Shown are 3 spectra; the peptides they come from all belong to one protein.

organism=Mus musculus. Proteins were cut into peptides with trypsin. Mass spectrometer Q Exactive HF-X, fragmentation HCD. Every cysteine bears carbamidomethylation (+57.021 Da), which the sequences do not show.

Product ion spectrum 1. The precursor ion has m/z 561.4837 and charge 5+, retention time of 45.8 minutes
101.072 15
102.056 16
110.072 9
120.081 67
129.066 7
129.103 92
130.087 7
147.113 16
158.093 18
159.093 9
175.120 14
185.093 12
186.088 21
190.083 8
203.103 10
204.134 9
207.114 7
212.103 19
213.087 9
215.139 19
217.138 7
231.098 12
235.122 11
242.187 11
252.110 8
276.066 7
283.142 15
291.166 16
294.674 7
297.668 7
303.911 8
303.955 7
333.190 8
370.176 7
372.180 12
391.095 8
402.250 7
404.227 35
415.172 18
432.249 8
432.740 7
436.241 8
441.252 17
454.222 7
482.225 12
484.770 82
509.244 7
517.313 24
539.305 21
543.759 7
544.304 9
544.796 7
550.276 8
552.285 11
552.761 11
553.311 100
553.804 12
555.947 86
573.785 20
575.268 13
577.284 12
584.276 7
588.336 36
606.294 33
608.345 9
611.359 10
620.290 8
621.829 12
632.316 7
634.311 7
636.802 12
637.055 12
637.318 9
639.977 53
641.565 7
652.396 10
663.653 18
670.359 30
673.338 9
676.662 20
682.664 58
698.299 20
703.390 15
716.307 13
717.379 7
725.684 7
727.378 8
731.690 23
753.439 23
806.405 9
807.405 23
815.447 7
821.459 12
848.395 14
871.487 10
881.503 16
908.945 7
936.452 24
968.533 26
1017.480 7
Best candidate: LKPNASFGATSSRNPEGEDKEPSISGK, probability 0.99
Interpreted peaks:
147.113 → y1
204.134 → y2
291.166 → y3
588.336 → y6
294.674 → y6++
717.379 → y7
573.785 → y11++
577.284 → y16+++
908.945 → y17++
606.294 → y17+++
639.977 → y18+++
663.653 → y19+++
682.664 → y20+++
731.690 → y21+++
242.187 → b2
611.359 → b6
815.447 → b8
129.103 → y1-H2O
130.087 → y1-NH3
297.668 → b6-NH3++
283.142 → PNA internal
102.056 → Imm-E
120.081 → Imm-F

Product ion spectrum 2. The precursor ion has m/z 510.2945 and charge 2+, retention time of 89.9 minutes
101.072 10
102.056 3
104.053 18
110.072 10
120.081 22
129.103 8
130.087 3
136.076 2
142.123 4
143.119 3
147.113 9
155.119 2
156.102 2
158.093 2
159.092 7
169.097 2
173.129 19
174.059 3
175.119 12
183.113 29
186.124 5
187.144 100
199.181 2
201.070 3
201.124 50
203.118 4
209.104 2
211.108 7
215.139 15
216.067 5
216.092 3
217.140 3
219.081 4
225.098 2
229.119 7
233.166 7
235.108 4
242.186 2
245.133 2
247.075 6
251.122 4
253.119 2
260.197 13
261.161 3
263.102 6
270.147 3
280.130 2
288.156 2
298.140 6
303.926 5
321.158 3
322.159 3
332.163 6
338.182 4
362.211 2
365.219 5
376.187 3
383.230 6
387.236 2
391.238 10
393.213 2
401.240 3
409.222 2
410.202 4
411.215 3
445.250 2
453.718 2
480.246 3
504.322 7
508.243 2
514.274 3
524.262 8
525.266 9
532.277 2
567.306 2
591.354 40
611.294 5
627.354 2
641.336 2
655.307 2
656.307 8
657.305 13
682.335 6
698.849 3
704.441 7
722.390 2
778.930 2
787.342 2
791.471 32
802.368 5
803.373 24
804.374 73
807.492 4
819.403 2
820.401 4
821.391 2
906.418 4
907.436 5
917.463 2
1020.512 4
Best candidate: EVSLSLMLK, probability 0.99
Interpreted peaks:
147.113 → y1
260.197 → y2
391.238 → y3
504.322 → y4
591.354 → y5
704.441 → y6
791.471 → y7
229.119 → b2
129.103 → y1-H2O
130.087 → y1-NH3
242.186 → y2-H2O
387.236 → y7-H2O++
211.108 → b2-H2O
298.140 → b3-H2O
102.056 → a1
201.124 → a2
288.156 → a3
332.163 → SLM internal
401.240 → SLSL internal
445.250 → LSLM internal
104.053 → Imm-M
Probable second peptide in the scan: TIFMWYR/2 at m/z 508.76, with y1 175.119, b2 215.139, y2 338.182, b3 362.211, y3 524.262, y4 655.307, y5 802.368

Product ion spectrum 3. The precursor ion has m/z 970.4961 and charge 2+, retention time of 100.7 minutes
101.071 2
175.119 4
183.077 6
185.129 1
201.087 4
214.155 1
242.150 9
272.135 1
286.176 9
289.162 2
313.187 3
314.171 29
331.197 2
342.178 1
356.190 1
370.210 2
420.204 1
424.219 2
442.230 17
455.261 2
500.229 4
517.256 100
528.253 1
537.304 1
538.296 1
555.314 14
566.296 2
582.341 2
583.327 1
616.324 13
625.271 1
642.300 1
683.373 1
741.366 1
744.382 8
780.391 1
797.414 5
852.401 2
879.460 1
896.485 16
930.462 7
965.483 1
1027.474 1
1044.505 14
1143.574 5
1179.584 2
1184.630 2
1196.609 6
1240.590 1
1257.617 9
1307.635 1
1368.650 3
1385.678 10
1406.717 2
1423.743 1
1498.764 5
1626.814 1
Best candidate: (+42.01)-SALQIQNVNWQVPMNR, probability 0.99
Interpreted peaks:
175.119 → y1
289.162 → y2
420.204 → y3
517.256 → y4
616.324 → y5
744.382 → y6
930.462 → y7
1044.505 → y8
1143.574 → y9
1257.617 → y10
1385.678 → y11
1498.764 → y12
1626.814 → y13
201.087 → b2
314.171 → b3
442.230 → b4
555.314 → b5
683.373 → b6
797.414 → b7
896.485 → b8
1196.609 → b10
1423.743 → b12
272.135 → y2-NH3
500.229 → y4-NH3
1027.474 → y8-NH3
1240.590 → y10-NH3
1368.650 → y11-NH3
741.366 → y12-NH3++
183.077 → b2-H2O
424.219 → b4-H2O
537.304 → b5-H2O
780.391 → b7-NH3
879.460 → b8-NH3
1179.584 → b10-NH3
1307.635 → b11-NH3
1406.717 → b12-NH3
286.176 → a3
185.129 → AL internal
214.155 → LQ-CO internal
242.150 → LQ internal
313.187 → ALQ internal
342.178 → QNV internal
370.210 → QIQ internal
455.261 → IQNV internal
528.253 → VNWQ internal
101.071 → Imm-Q

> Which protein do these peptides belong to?
Protein-glutamine gamma-glutamyltransferase E (Tgm3, Q08189).

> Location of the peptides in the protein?
SALQIQNVNWQVPMNR (2-17), LKPNASFGATSSRNPEGEDKEPSISGK (460-486), EVSLSLMLK (498-506).

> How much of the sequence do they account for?
They cover 52 of 693 residues (8%).